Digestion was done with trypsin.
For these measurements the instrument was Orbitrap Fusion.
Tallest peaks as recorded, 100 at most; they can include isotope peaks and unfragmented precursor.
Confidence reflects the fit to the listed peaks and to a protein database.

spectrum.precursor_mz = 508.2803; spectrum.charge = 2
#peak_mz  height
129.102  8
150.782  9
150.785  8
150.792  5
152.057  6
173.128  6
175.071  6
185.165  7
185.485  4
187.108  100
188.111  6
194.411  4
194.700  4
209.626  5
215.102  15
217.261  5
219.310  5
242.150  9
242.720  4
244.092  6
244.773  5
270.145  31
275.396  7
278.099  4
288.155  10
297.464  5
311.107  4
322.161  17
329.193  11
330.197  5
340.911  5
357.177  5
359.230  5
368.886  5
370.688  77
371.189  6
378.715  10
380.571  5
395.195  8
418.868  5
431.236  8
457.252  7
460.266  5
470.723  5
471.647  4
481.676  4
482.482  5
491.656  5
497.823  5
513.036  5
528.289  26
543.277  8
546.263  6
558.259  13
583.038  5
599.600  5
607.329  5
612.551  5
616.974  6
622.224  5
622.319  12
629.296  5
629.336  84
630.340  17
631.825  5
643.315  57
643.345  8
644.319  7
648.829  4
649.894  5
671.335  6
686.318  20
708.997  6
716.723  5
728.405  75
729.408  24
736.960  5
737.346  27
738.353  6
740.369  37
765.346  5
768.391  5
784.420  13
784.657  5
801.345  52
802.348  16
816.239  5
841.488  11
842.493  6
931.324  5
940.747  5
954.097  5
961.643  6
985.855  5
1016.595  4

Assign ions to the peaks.
m/z 329.193: y3
m/z 457.252: y4
m/z 528.289: y5
m/z 629.336: y6
m/z 728.405: y7
m/z 841.488: y8
m/z 175.071: b2
m/z 288.155: b3
m/z 270.145: b3-H2O
m/z 330.197: y3 13C
m/z 630.340: y6 13C
m/z 729.408: y7 13C
m/z 842.493: y8 13C

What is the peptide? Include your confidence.
SSIVTAQGPR
Match probability: 99%
Close rivals: -